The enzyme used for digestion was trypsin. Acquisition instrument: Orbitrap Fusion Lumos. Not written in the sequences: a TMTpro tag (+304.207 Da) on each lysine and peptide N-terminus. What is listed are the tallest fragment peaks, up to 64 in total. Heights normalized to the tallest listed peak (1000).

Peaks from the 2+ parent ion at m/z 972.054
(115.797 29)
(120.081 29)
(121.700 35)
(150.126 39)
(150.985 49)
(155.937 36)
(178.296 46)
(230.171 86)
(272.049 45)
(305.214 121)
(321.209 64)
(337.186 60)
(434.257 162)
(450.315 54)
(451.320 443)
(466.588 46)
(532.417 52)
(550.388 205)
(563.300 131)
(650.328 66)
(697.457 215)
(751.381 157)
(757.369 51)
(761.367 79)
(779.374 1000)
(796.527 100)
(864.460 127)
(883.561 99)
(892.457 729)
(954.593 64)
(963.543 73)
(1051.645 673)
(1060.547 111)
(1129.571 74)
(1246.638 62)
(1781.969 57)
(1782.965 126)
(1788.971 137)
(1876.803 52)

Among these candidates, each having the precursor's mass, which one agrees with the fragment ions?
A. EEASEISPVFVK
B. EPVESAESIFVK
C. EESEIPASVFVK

EESEIPASVFVK (C).

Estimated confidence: 99%
Peak assignments: imm. F (120.08) | tag ion (305.21) | b1 (434.26) | y1 (451.32) | y2 (550.39) | b2 (563.30) | b3 (650.33) | y3 (697.46) | a4 (751.38) | b4-H2O (761.37) | b4 (779.37) | y4 (796.53) | a5 (864.46) | y5 (883.56) | b5 (892.46) | y6 (954.59) | parent-NH3 2+ (963.54) | y7 (1051.65) | b7 (1060.55) | b8-H2O (1129.57) | b9 (1246.64)